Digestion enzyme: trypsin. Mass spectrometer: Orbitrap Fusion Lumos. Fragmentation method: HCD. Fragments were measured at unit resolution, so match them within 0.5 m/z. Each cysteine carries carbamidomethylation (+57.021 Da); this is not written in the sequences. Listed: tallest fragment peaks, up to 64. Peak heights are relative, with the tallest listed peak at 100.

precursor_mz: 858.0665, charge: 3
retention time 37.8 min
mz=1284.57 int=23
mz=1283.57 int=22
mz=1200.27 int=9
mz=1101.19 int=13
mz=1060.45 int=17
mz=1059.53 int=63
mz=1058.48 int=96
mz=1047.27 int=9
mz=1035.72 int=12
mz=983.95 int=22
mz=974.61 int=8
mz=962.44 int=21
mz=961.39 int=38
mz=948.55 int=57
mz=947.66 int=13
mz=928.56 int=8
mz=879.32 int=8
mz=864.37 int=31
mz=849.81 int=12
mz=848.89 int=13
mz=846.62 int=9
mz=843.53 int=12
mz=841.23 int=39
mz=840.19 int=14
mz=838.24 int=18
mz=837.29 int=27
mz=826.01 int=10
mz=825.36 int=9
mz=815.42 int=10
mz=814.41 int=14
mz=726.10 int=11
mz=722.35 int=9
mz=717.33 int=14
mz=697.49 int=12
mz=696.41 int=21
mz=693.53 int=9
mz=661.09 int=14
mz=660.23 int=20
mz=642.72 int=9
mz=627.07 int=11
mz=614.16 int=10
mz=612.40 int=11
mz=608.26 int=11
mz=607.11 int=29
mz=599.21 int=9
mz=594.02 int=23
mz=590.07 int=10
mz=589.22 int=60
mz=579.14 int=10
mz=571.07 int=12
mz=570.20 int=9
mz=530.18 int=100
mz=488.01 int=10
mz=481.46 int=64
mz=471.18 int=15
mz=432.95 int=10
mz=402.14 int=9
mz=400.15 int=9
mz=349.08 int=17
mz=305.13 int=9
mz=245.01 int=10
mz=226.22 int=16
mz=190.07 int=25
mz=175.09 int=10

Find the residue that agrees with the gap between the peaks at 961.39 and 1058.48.
For a gap of 97.09, the match is proline (P), with residue mass 97.05.

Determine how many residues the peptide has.
24 residues long.

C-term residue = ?
Arginine, written R.

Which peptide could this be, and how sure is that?
[+42.0106]-M[+15.9949]DSNTAPLGPSCPQPPPAPQPQAR
Certainty: high, 99%

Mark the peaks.
175.09: y1 | 471.18: y4 | 599.21: y5 | 696.41: y6 | 864.37: y8 | 961.39: y9 | 481.46: y9(2+) | 1058.48: y10 | 530.18: y10(2+) | 1283.57: y12 | 642.72: y12(2+) | 722.35: y13(2+) | 814.41: y15(2+) | 983.95: y19(2+) | 190.07: b1 | 305.13: b2 | 607.11: b5 | 974.61: y19-H2O(2+) | 488.01: b4-H2O | 660.23: b6-H2O | 579.14: a5 | 608.26: b5 iso1 | 697.49: y6 iso1 | 962.44: y9 iso1 | 1059.53: y10 iso1

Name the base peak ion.
The signal at m/z 530.18 is annotated y10(2+): the last 10 residues (PPPAPQPQAR), charge 2+.

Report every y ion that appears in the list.
y1, y4, y5, y6, y8, y9, y10, y12, y13, y15 and y19.

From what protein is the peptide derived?
Wolframin (WFS1, O76024, Homo sapiens), residues 1 to 24.

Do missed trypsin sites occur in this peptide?
No, none.